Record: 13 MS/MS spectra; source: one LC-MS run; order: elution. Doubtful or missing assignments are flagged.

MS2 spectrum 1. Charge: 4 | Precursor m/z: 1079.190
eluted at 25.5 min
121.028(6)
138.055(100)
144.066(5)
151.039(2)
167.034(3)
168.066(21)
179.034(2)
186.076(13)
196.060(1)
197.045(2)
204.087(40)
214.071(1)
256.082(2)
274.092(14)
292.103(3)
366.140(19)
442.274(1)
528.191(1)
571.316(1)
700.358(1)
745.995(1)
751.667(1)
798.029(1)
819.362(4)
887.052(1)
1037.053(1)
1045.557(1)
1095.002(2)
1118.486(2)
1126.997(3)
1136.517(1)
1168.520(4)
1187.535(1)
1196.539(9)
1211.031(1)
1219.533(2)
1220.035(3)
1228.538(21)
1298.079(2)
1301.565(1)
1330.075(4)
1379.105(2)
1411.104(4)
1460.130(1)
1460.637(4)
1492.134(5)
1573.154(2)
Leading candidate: [TMTpro]-HEEGHM[Oxidation]LN[Glycan:HexNAc4Hex5Fuc1NeuAc1]C[Carbamidomethyl]TC[Carbamidomethyl]FGQGR at M+1
Posterior probability: 0.90
Fragment matches:
- 442.274: b1 +[TMTpro]-H
- 571.316: b2 +E
- 700.358: b3 +E
- 138.055: HexNAc fragment oxonium
- 144.066: HexNAc fragment oxonium
- 168.066: HexNAc-2H2O oxonium
- 186.076: HexNAc-H2O oxonium
- 204.087: HexNAc oxonium
- 274.092: NeuAc-H2O oxonium
- 292.103: NeuAc oxonium
- 366.140: HexHexNAc oxonium
- 528.191: Hex2HexNAc oxonium
- 751.667: Y0^3
- 819.362: Y1^3
- 887.052: Y2^3
- 1126.997: Y0^2
- 1228.538: Y1^2
- 1301.565: Y1+Fuc^2
- 1330.075: Y2^2
- 1411.104: Y3^2
- 1492.134: Y4^2
- 1573.154: Y5^2

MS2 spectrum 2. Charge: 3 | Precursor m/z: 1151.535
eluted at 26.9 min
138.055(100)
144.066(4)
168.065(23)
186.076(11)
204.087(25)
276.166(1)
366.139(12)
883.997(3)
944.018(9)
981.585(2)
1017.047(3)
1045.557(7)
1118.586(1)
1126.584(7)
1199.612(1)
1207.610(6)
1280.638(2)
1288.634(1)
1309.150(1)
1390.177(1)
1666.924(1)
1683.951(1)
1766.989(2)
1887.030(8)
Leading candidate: [TMTpro]-K[TMTpro]EDALN[Glycan:HexNAc4Hex5Fuc1]ETR
Posterior probability: 0.90
Fragment matches:
- 276.166: y2 +TR
- 981.585: b3 +[TMTpro]-K[TMTpro]ED
- 138.055: HexNAc fragment oxonium
- 144.066: HexNAc fragment oxonium
- 168.065: HexNAc-2H2O oxonium
- 186.076: HexNAc-H2O oxonium
- 204.087: HexNAc oxonium
- 366.139: HexHexNAc oxonium
- 944.018: Y1^2
- 1017.047: Y1+Fuc^2
- 1045.557: Y2^2
- 1118.586: Y2+Fuc^2
- 1126.584: Y3^2
- 1207.610: Y4^2
- 1288.634: Y5^2
- 1683.951: Y0
- 1887.030: Y1

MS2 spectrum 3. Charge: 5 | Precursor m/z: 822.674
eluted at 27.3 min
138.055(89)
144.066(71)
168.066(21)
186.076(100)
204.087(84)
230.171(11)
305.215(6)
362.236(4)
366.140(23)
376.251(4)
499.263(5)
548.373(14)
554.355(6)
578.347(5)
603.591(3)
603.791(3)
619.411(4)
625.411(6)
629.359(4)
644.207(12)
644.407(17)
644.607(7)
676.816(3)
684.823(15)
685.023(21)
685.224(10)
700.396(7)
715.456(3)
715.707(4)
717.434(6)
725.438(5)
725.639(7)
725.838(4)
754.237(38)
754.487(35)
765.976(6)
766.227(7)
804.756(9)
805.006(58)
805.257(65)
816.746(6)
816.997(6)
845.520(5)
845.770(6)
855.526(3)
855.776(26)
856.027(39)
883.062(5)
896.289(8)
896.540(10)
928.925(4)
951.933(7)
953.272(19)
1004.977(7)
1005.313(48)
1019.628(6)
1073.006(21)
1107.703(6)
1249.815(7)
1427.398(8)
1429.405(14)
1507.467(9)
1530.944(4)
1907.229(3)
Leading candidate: [TMTpro]-ATTPK[TMTpro]PQK[TMTpro]PTK[TMTpro]APK[TMTpro] with O-linked sugar of composition HexNAc3Hex3 (+1095.397 Da); the site is not settled
Posterior probability: 0.90
Fragment matches:
- 548.373: y2 +PK[TMTpro]
- 619.411: y3 +A
- 1249.815: y6 +PTK[TMTpro]
- 625.411: y6^2
- 1907.229: y9 +PQK[TMTpro]
- 376.251: b1 +[TMTpro]-A
- 578.347: b3 +TT
- 1107.703: b5 +PK[TMTpro]
- 554.355: b5^2
- 883.062: b8^2 +PQK[TMTpro]
- 138.055: HexNAc fragment oxonium
- 144.066: HexNAc fragment oxonium
- 168.066: HexNAc-2H2O oxonium
- 186.076: HexNAc-H2O oxonium
- 204.087: HexNAc oxonium
- 366.140: HexHexNAc oxonium
- 603.591: Y0^5
- 644.207: Y1^5
- 754.237: Y0^4
- 805.006: Y1^4
- 1005.313: Y0^3
- 1073.006: Y1^3
- 1507.467: Y0^2
- 305.215: tag ion
- 603.791: Y0^5 iso1
- 644.407: Y1^5 iso1
- 644.607: Y1^5 iso2
- 754.487: Y0^4 iso1
- 805.257: Y1^4 iso1

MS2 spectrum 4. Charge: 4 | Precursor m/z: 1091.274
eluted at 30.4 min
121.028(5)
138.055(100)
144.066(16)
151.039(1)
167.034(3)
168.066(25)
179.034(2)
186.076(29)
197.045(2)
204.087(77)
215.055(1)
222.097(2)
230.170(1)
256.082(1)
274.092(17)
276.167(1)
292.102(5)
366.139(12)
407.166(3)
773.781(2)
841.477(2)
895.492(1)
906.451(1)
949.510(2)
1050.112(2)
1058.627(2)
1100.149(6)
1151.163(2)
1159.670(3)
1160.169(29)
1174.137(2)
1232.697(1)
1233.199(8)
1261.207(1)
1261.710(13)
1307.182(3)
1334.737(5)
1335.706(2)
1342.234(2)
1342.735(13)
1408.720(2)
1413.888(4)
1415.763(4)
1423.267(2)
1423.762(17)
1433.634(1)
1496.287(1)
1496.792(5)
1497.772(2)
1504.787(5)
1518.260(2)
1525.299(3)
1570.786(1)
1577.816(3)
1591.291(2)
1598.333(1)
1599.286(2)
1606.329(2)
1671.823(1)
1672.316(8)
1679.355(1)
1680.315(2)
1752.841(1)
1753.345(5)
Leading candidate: [TMTpro]-K[TMTpro]K[TMTpro]EDALNETR, glycosylated (about 2246 Da of glycan, composition uncertain)
Posterior probability: 0.90
Fragment matches:
- 276.167: y2 +TR
- 1413.888: b4
- 138.055: HexNAc fragment oxonium
- 144.066: HexNAc fragment oxonium
- 168.066: HexNAc-2H2O oxonium
- 186.076: HexNAc-H2O oxonium
- 204.087: HexNAc oxonium
- 274.092: NeuAc-H2O oxonium
- 292.102: NeuAc oxonium
- 366.139: HexHexNAc oxonium
- 773.781: Y1^3
- 841.477: Y2^3
- 895.492: Y3^3
- 949.510: Y4^3
- 1058.627: Y0^2
- 1160.169: Y1^2
- 1261.710: Y2^2
- 1342.735: Y3^2
- 1423.762: Y4^2
- 1504.787: Y5^2

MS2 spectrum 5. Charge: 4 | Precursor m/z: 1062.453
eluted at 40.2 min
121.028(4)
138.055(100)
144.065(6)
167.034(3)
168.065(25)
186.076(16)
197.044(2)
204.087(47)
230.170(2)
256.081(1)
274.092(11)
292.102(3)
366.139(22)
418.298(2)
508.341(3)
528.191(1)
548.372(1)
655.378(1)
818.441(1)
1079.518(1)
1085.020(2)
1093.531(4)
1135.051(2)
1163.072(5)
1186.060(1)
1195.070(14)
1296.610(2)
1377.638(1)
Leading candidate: [TMTpro]-ISEENETTC[Carbamidomethyl]YM[Oxidation]GK[TMTpro] with an N-glycan of about 2061 Da, composition not settled
Posterior probability: 0.90
Fragment matches:
- 508.341: y2 +GK[TMTpro]
- 655.378: y3 +M[Oxidation]
- 818.441: y4 +Y
- 1079.518: y6 +TC[Carbamidomethyl]
- 418.298: b1 +[TMTpro]-I
- 138.055: HexNAc fragment oxonium
- 144.065: HexNAc fragment oxonium
- 168.065: HexNAc-2H2O oxonium
- 186.076: HexNAc-H2O oxonium
- 204.087: HexNAc oxonium
- 366.139: HexHexNAc oxonium
- 528.191: Hex2HexNAc oxonium
- 1093.531: Y0^2
- 1195.070: Y1^2
- 1296.610: Y2^2
- 1377.638: Y3^2

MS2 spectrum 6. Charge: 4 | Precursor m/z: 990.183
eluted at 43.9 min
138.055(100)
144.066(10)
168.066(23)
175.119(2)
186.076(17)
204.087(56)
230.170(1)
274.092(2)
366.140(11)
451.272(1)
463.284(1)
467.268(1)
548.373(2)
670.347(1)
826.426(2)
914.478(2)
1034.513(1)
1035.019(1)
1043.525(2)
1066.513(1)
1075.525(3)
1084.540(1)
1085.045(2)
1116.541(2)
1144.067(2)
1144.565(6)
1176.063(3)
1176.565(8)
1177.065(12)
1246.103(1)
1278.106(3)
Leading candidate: not identified

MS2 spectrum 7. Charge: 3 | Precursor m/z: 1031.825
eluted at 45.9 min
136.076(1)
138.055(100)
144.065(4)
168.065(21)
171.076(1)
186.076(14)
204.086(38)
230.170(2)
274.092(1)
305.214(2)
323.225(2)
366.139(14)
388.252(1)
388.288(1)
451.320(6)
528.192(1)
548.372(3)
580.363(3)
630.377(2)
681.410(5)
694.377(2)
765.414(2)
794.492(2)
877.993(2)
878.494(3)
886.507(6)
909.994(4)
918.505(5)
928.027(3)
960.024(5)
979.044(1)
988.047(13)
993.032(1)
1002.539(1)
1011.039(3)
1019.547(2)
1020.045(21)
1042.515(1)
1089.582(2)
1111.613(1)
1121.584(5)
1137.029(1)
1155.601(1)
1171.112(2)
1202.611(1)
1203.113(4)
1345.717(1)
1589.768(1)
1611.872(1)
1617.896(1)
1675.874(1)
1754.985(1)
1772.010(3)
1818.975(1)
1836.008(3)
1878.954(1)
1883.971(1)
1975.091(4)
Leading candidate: [TMTpro]-M[Oxidation]LEAYN[Glycan:HexNAc3Hex4]LTEK[TMTpro]
Posterior probability: 0.90
Fragment matches:
- 451.320: y1 +K[TMTpro]
- 580.363: y2 +E
- 681.410: y3 +T
- 794.492: y4 +L
- 694.377: b3 +[TMTpro]-M[Oxidation]LE
- 765.414: b4 +A
- 1042.515: b6 +YN
- 1155.601: b7 +L
- 630.377: b3-64
- 138.055: HexNAc fragment oxonium
- 144.065: HexNAc fragment oxonium
- 168.065: HexNAc-2H2O oxonium
- 186.076: HexNAc-H2O oxonium
- 204.086: HexNAc oxonium
- 366.139: HexHexNAc oxonium
- 528.192: Hex2HexNAc oxonium
- 918.505: Y0^2
- 1020.045: Y1^2
- 1121.584: Y2^2
- 1202.611: Y3^2
- 1836.008: Y0
- 136.076: imm Y
- 305.214: tag ion
- 1203.113: Y3^2 iso1

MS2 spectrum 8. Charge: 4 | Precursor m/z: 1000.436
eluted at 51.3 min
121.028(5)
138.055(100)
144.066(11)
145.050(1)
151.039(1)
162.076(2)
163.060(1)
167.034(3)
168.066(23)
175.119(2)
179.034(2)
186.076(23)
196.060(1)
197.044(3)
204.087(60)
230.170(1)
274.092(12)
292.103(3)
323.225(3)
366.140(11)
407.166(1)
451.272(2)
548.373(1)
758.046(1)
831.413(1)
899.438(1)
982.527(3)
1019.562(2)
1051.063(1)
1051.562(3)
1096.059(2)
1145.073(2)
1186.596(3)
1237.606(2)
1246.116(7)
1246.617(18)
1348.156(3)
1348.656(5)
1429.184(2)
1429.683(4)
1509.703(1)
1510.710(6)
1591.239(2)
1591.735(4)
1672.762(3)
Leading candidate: not identified

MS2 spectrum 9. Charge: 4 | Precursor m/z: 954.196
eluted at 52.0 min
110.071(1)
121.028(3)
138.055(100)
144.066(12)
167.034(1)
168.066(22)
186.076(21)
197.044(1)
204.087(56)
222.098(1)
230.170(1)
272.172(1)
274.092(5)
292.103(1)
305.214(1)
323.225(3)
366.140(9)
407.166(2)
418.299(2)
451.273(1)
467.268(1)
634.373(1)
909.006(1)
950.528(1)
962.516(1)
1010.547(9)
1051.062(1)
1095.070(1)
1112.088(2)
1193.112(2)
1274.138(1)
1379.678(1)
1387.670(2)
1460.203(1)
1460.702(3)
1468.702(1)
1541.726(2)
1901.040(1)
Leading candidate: [TMTpro]-ITDIEN[Glycan:HexNAc6Hex3NeuAc1]GSLANIPR at M+1
Posterior probability: 0.90
Fragment matches:
- 272.172: y2 +PR
- 418.299: b1 +[TMTpro]-I
- 634.373: b3 +TD
- 138.055: HexNAc fragment oxonium
- 144.066: HexNAc fragment oxonium
- 168.066: HexNAc-2H2O oxonium
- 186.076: HexNAc-H2O oxonium
- 204.087: HexNAc oxonium
- 274.092: NeuAc-H2O oxonium
- 292.103: NeuAc oxonium
- 366.140: HexHexNAc oxonium
- 909.006: Y0^2
- 1010.547: Y1^2
- 1112.088: Y2^2
- 1193.112: Y3^2
- 1274.138: Y4^2
- 305.214: tag ion

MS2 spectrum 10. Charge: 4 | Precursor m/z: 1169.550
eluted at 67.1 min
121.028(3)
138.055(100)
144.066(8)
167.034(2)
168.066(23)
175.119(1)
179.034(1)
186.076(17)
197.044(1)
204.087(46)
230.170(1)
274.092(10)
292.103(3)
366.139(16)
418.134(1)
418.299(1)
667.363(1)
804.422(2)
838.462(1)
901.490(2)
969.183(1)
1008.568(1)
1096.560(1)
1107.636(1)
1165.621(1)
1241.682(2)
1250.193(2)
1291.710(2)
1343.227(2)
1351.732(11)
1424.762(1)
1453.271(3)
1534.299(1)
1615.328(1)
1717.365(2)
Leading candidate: [TMTpro]-LGSFEGLVNLTFIHLQHNR plus an N-glycan near 2175 Da; its composition is open, taking the precursor as the M+1 isotope peak
Posterior probability: 0.90
Fragment matches:
- 175.119: y1 +R
- 667.363: y5
- 804.422: y6 +H
- 1165.621: y9 +TFI
- 418.299: b1 +[TMTpro]-L
- 838.462: b5
- 1008.568: b7 +GL
- 1107.636: b8 +V
- 138.055: HexNAc fragment oxonium
- 144.066: HexNAc fragment oxonium
- 168.066: HexNAc-2H2O oxonium
- 186.076: HexNAc-H2O oxonium
- 204.087: HexNAc oxonium
- 366.139: HexHexNAc oxonium
- 901.490: Y1^3
- 969.183: Y2^3
- 1250.193: Y0^2
- 1351.732: Y1^2
- 1424.762: Y1+Fuc^2
- 1453.271: Y2^2
- 1534.299: Y3^2
- 1615.328: Y4^2

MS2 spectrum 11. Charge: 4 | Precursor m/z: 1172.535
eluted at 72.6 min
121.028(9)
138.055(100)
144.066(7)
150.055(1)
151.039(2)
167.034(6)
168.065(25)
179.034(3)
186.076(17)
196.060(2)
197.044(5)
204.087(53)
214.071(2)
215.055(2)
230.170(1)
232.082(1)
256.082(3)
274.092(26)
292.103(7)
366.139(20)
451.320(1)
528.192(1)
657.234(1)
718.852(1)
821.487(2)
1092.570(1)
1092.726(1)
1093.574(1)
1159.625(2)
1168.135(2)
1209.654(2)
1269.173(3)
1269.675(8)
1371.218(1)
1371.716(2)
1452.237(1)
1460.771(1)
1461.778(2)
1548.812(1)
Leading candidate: not identified

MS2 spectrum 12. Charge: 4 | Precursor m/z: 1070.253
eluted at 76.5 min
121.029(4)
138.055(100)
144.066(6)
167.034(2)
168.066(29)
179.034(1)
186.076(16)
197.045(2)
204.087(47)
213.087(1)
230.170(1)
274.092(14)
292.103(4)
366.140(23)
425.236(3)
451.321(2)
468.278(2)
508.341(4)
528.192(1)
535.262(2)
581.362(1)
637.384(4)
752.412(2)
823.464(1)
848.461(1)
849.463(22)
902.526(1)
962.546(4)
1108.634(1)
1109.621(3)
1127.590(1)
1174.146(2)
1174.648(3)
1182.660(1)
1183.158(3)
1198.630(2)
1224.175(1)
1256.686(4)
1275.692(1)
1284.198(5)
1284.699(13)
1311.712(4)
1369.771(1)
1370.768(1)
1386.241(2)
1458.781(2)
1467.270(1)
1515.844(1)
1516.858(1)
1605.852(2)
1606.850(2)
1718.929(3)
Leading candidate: [TMTpro]-YLGN[Glycan:HexNAc4Hex5NeuAc1]ATAIFFLPDEGK[TMTpro]
Posterior probability: 0.90
Fragment matches:
- 451.321: y1 +K[TMTpro]
- 508.341: y2 +G
- 637.384: y3 +E
- 849.463: y5 +PD
- 425.236: y5^2
- 962.546: y6 +L
- 1109.621: y7 +F
- 1256.686: y8 +F
- 1369.771: y9 +I
- 468.278: b1 +[TMTpro]-Y
- 581.362: b2 +L
- 823.464: b5 +GNA
- 1108.634: b8 +TAI
- 1515.844: b11 +FFL
- 138.055: HexNAc fragment oxonium
- 144.066: HexNAc fragment oxonium
- 168.066: HexNAc-2H2O oxonium
- 186.076: HexNAc-H2O oxonium
- 204.087: HexNAc oxonium
- 274.092: NeuAc-H2O oxonium
- 292.103: NeuAc oxonium
- 366.140: HexHexNAc oxonium
- 528.192: Hex2HexNAc oxonium
- 1182.660: Y0^2
- 1284.198: Y1^2
- 213.087: int(PD)
- 1183.158: Y0^2 iso1
- 1284.699: Y1^2 iso1
- 1370.768: y9 iso1
- 1516.858: b11 iso1

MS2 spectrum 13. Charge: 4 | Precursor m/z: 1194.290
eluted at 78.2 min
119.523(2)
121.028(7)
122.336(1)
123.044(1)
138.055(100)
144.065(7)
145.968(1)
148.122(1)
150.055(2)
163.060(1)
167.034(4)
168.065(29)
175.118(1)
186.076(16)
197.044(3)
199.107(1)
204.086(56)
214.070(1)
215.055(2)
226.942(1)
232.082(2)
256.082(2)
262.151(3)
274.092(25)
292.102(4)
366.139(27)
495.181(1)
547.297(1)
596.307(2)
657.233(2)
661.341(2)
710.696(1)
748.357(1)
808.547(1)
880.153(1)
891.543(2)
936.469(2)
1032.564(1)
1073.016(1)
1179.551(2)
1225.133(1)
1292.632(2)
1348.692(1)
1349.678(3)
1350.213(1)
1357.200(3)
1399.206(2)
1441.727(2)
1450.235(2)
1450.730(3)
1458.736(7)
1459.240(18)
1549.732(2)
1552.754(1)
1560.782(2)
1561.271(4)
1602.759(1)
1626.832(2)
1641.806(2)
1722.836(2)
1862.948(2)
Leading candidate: [TMTpro]-MLNTSSLLEQLNEQFNWVSR carrying about 2061 Da of N-glycan of unsettled composition
Posterior probability: 0.90
Fragment matches:
- 175.118: y1 +R
- 262.151: y2 +S
- 547.297: y4 +WV
- 661.341: y5 +N
- 936.469: y7 +QF
- 1179.551: y9 +NE
- 1292.632: y10 +L
- 1549.732: y12 +EQ
- 1862.948: y15 +SLL
- 138.055: HexNAc fragment oxonium
- 144.065: HexNAc fragment oxonium
- 168.065: HexNAc-2H2O oxonium
- 186.076: HexNAc-H2O oxonium
- 204.086: HexNAc oxonium
- 366.139: HexHexNAc oxonium
- 1357.200: Y0^2
- 1458.736: Y1^2
- 1459.240: Y1^2 iso1

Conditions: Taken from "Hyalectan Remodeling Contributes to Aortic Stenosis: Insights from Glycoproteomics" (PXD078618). The sample was sourced from Homo sapiens. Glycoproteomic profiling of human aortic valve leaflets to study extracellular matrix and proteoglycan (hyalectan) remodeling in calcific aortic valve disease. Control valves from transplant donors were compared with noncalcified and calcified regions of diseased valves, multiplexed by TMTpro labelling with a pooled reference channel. Guanidine HCl extracts of valve leaflets; reduction, alkylation, trypsin/LysC digestion, C18 cleanup, TMTpro 16plex labelling, HILIC-Z glycopeptide enrichment into 16 fractions; nanoLC C18 on Orbitrap Ascend with HCD-alt-EThcD. The digestion used trypsin. MS instrument: Orbitrap Ascend | fragmentation: HCD.